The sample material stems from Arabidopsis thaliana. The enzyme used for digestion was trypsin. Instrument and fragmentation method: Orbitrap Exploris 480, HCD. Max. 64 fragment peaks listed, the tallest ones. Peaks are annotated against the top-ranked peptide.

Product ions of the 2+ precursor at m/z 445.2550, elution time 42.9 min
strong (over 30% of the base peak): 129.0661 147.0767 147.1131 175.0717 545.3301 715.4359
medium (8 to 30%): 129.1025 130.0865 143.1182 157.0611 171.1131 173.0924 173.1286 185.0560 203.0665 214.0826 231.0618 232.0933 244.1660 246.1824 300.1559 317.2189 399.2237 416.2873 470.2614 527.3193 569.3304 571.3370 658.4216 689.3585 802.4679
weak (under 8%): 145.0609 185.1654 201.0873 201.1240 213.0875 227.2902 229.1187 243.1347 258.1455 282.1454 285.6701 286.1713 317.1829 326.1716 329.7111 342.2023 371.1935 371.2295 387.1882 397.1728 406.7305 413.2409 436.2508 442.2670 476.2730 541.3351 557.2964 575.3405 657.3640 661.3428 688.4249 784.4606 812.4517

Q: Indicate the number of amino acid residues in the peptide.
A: 9 residues long.

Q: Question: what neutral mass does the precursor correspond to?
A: The expression (m/z − 1.00728) × 2 evaluates to 888.495 Da.

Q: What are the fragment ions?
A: 147.11 (y(1)), 246.18 (y(2)), 317.22 (y(3)), 416.29 (y(4)), 545.33 (y(5)), 329.71 (y(6) 2+), 715.44 (y(7)), 802.47 (y(8)), 175.07 (b(2)), 232.09 (b(3)), 129.10 (y(1)-H2O), 130.09 (y(1)-NH3), 527.32 (y(5)-H2O), 784.46 (y(8)-H2O), 157.06 (b(2)-H2O), 214.08 (b(3)-H2O), 147.08 (a(2)), 436.25 (precursor-H2O 2+), 143.12 (int(GL-CO)), 145.06 (int(SG)), 171.11 (int(GL)), 201.12 (int(EV-CO)), 229.12 (int(EV)), 243.13 (int(LE)), 258.15 (int(SGL)), 282.15 (int(GLE-H2O)), 300.16 (int(GLE)), 342.20 (int(LEV)), 387.19 (int(SGLE)), 399.22 (int(GLEV)), 413.24 (int(LEVA))

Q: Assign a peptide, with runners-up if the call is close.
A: {"SSGLEVAVK": "99%"}

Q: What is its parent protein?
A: Serine/threonine-protein kinase ATG1a (ATG1A, Q94C95), residues 31 to 39 (shared; other genes: 4).